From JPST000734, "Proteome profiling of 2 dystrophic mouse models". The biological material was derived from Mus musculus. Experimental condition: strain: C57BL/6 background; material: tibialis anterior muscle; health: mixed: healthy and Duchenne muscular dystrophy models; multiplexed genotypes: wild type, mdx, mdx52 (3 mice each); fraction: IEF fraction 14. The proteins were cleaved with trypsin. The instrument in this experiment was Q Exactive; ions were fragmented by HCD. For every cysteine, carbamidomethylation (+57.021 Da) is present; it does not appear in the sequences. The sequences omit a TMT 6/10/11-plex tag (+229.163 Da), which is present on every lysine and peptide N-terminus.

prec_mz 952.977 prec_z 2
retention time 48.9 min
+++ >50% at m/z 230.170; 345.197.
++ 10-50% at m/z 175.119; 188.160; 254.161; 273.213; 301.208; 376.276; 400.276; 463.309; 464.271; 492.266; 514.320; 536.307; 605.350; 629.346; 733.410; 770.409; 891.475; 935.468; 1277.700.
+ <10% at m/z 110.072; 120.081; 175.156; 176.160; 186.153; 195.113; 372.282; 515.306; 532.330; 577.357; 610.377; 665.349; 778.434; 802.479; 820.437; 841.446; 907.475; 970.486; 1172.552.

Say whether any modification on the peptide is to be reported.
Negative.

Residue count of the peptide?
It has 12 residues.

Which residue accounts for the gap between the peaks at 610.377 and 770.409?
The gap comes to 160.032. The residue that fits is cysteine (C) with carbamidomethylation, residue mass 160.031.

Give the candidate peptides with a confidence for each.
DFLQSDEACFSK 99%

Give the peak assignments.
mz,ion
120.08,Imm-F
230.17,tag ion
345.20,b1
376.28,y1
463.31,y2
464.27,a2
492.27,b2
577.36,a3
605.35,b3
610.38,y3
733.41,b4
770.41,y4
820.44,b5
841.45,y5
935.47,b6
970.49,y6
1172.55,y8
Probably co-isolated: AVNDLGTVEIECK/2 at m/z 953.52, with b2 400.28, b3 514.32, y2 536.31, b4 629.35, y3 665.35, y4 778.43, y5 907.48, y9 1277.70